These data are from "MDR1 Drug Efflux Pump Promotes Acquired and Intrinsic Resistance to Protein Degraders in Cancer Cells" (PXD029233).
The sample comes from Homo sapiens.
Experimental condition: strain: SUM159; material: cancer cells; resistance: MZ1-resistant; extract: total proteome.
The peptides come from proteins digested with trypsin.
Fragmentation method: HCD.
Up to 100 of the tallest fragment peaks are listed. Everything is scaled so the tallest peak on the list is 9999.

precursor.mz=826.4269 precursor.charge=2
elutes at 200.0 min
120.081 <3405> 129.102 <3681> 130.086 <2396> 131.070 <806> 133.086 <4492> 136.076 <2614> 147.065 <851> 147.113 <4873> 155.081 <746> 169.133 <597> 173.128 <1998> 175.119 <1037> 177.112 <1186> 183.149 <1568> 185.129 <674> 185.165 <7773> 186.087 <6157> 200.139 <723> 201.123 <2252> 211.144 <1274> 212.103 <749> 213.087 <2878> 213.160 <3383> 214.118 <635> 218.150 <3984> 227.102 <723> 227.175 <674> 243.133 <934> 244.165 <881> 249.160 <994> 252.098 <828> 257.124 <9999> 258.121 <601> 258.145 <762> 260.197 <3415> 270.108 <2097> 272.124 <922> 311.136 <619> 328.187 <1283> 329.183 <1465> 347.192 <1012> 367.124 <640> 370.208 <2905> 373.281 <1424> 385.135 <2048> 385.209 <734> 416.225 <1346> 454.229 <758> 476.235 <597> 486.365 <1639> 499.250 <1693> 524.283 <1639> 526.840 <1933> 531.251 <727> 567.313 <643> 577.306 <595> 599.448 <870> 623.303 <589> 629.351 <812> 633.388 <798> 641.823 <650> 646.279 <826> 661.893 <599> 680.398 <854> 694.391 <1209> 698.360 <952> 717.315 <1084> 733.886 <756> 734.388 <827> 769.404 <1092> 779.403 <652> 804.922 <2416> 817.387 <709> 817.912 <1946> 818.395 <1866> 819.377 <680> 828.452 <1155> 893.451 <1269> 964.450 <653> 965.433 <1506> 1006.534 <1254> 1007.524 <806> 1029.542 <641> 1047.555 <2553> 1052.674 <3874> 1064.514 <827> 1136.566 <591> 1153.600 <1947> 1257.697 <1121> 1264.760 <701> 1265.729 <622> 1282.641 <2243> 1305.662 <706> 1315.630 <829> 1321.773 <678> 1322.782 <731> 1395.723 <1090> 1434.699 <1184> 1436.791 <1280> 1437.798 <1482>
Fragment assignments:
* 147.113 = y1 +K
* 218.150 = y2 +A
* 347.192 = y3 +E
* 476.235 = y4 +E
* 623.303 = y5 +F
* 779.403 = y6 +R
* 893.451 = y7 +N
* 1006.534 = y8 +L
* 1153.600 = y9 +F
* 577.306 = y9^2+
* 1282.641 = y10 +E
* 641.823 = y10^2+
* 1395.723 = y11 +L
* 698.360 = y11^2+
* 733.886 = y12^2+ +A
* 769.404 = y13^2+ +A
* 186.087 = b2 +[Carbamyl]-AA
* 257.124 = b3 +A
* 370.208 = b4 +L
* 499.250 = b5 +E
* 1029.542 = b9
* 1305.662 = b11 +FE
* 1434.699 = b12 +E
* 129.102 = y1-H2O
* 130.086 = y1-NH3
* 200.139 = y2-H2O
* 201.123 = y2-NH3
* 329.183 = y3-H2O
* 1136.566 = y9-NH3
* 817.912 = precursor-NH3^2+
* 385.209 = AALE internal
* 120.081 = Imm-F
* 734.388 = y12^2+ isotope
Rank 1: [Carbamyl]-AAALEFLNRFEEAK (0.90)
Matched intensity: 41% | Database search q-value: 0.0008 | Protein match: Stress-induced-phosphoprotein 1 (STIP1, P31948) | Location: 79-92 | Observed mass: 1650.839 Da | Residues the ladder does not order: none